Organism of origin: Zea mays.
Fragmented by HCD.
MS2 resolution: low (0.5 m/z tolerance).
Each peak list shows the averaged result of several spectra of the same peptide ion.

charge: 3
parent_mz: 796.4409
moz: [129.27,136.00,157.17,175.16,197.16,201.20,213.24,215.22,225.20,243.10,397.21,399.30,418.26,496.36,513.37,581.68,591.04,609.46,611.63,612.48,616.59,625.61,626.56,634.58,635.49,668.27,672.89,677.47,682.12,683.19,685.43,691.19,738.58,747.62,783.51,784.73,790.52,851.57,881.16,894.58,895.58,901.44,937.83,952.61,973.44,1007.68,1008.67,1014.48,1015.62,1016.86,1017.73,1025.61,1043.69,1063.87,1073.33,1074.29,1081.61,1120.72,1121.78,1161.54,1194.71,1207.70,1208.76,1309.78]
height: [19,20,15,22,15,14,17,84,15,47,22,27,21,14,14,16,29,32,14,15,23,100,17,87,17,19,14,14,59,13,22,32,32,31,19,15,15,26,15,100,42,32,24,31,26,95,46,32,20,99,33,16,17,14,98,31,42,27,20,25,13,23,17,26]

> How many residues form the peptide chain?
Peptide length = 21 residues.

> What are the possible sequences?
1) ELLSALRPYHSILVGESYLAR 99%

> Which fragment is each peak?
y1-H2O = 157.17, y1 = 175.16, a2 = 215.22, b2-H2O = 225.20, b2 = 243.10, b5-H2O = 496.36, b10++ = 591.04, y5 = 609.46, y16+++ or b11-H2O++ = 625.61, b11++ = 634.58, y12++ = 672.89, b12-H2O++ = 682.12, b12++ = 691.19, y6 = 738.58, b13++ = 747.62, b7 = 783.51, prec-H2O+++ = 790.52, y15++ or b16-H2O++ = 881.16, y8 = 894.58, y8 isotope = 895.58, y16++ = 937.83, y17++ = 973.44, y9 = 1007.68, y9 isotope = 1008.67, y18++ = 1016.86, b9-H2O = 1025.61, b9 = 1043.69, y19++ = 1073.33, y10 = 1120.72, y10 isotope = 1121.78, y11 = 1207.70, y11 isotope = 1208.76

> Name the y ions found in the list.
y1, y5, y6, y8, y9, y10, y11, y12, y16, y17, y18 and y19.

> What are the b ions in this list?
b2, b7, b9, b10, b11, b12 and b13.

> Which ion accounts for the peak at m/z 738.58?
The annotation at m/z 738.58 is y6, which stands for the last 6 residues (ESYLAR), charge 1+.